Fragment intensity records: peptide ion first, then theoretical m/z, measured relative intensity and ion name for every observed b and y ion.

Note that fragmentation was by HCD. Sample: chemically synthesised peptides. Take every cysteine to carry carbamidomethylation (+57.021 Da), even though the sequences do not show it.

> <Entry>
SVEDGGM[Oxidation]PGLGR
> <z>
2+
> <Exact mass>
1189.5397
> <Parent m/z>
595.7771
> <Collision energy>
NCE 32
175.119; 3 y1
187.108; 46 b2
232.140; 17 y2
316.150; 5 b3
323.671; 2 y6(2+)
345.224; 3 y3
402.246; 4 y4
431.177; 2 b4
499.299; 100 y5
502.727; 2 y10(2+)
545.220; 2 b6
646.334; 5 y6
703.356; 9 y7
760.377; 32 y8
875.404; 39 y9
1004.447; 52 y10

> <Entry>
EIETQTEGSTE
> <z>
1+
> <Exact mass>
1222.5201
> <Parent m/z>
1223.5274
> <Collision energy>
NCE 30
243.134; 89 b2
249.108; 56 y2
372.177; 91 b3
393.162; 35 y4
473.224; 100 b4
522.204; 52 y5
601.283; 46 b5
623.252; 87 y6
702.330; 94 b6
852.358; 48 y8
888.395; 43 b8

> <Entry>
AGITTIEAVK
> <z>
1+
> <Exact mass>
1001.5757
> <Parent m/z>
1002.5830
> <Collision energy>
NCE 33
147.113; 19 y1
242.150; 25 b3
246.181; 22 y2
317.218; 56 y3
343.198; 44 b4
444.245; 65 b5
446.261; 100 y4
557.329; 19 b6
559.345; 51 y5
660.393; 35 y6
686.372; 48 b7
757.409; 64 b8
761.440; 36 y7
856.477; 14 b9

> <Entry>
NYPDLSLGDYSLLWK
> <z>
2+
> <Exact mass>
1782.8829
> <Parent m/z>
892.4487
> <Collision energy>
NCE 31
147.113; 20 y1
278.114; 29 b2
333.192; 55 y2
375.166; 11 b3
446.276; 29 y3
559.360; 10 y4
603.277; 3 b5
646.392; 22 y5
690.309; 4 b6
753.896; 36 y13(2+)
809.456; 31 y6
924.483; 18 y7
981.504; 100 y8
1094.588; 46 y9
1181.620; 72 y10
1294.704; 29 y11
1409.731; 19 y12
1506.784; 60 y13